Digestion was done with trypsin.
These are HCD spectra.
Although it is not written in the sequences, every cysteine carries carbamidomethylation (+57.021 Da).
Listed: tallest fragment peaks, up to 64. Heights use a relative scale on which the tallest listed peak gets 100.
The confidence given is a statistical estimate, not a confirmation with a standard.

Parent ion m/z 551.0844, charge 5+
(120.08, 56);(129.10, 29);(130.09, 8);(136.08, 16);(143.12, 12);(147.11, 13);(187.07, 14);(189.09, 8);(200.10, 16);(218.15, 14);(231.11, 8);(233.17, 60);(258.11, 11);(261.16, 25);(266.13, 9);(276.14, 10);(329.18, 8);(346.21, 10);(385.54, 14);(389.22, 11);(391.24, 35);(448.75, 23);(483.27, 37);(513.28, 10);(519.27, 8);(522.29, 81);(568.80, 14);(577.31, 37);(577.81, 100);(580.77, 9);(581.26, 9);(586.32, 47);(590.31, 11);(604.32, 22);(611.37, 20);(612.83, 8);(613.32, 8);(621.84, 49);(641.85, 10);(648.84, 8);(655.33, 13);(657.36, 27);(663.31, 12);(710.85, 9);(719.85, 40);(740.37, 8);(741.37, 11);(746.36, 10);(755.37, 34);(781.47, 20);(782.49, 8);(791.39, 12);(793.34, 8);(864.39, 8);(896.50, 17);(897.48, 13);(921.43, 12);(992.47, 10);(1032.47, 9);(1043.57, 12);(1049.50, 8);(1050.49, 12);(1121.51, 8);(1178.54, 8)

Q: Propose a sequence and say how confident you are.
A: LFQEKKEEGYGEAAQFDGLKHQAK
ID confidence: 99%
Other possibilities: none close

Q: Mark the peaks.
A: imm. F (120.08) | y1-H2O (129.10) | y1-NH3 (130.09) | imm. Y (136.08) | y1 (147.11) | int. EG (187.07) | int. AQ (200.10) | y2 (218.15) | a2 (233.17) | int. QE (258.11) | b2 (261.16) | int. HQ (266.13) | int. FQ (276.14) | y3-NH3 (329.18) | y3 (346.21) | b3 (389.22) | y7++ (391.24) | y8++ (448.75) | y4 (483.27) | y9-H2O++ (513.28) | y9++ (522.29) | y10-H2O++ (577.31) | y10-NH3++ (577.81) | y10++ (586.32) | y5 (611.37) | y11-H2O++ (612.83) | y11-NH3++ (613.32) | y11++ (621.84) | y12-NH3++ (648.84) | b11++ (655.33) | y12++ (657.36) | b12-H2O++ (710.85) | b12++ (719.85) | b13-H2O++ (746.36) | b13++ (755.37) | y7 (781.47) | y8 (896.50) | y9 (1043.57)

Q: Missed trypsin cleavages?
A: 3, on the C-terminal side of K5, K6 and K20.